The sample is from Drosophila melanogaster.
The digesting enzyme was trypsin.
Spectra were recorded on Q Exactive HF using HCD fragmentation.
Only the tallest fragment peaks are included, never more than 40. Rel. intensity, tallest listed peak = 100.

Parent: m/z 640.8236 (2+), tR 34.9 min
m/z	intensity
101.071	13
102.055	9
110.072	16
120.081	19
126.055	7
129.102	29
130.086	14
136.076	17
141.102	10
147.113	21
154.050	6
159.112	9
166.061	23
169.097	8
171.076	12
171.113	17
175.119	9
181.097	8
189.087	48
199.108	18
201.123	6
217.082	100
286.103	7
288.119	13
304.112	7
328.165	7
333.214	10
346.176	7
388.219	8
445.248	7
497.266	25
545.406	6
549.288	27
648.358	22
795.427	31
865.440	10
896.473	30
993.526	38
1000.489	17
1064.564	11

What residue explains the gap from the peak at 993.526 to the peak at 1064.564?
The step is 71.038; alanine (A) has residue mass 71.037 and matches it.

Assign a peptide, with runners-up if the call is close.
SEAPTFVSESVK (99%)

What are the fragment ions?
mz,ion
217.082,b2
189.087,a2
993.526,y9
795.427,y7
896.473,y8
129.102,y1-H2O
549.288,y5
497.266,y9^2+
648.358,y6
147.113,y1
120.081,Imm-F
199.108,int. PT
171.113,int. PT-CO
130.086,y1-NH3
288.119,b3
1064.564,y10
141.102,int. AP-CO
333.214,y3
102.055,Imm-E
169.097,int. AP
181.097,int. PT-H2O
328.165,int. PTF-H2O
346.176,int. PTF
304.112,int. SES
445.248,int. PTFV
286.103,int. SES-H2O

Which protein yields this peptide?
Nucleolar GTP-binding protein 2 (Ns2, Q7JXU4), residues 494 to 505.

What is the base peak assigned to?
What appears at m/z 217.082 is b2, namely the first 2 residues (SE), charge 1+.

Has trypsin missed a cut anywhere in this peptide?
Missed cleavages: none.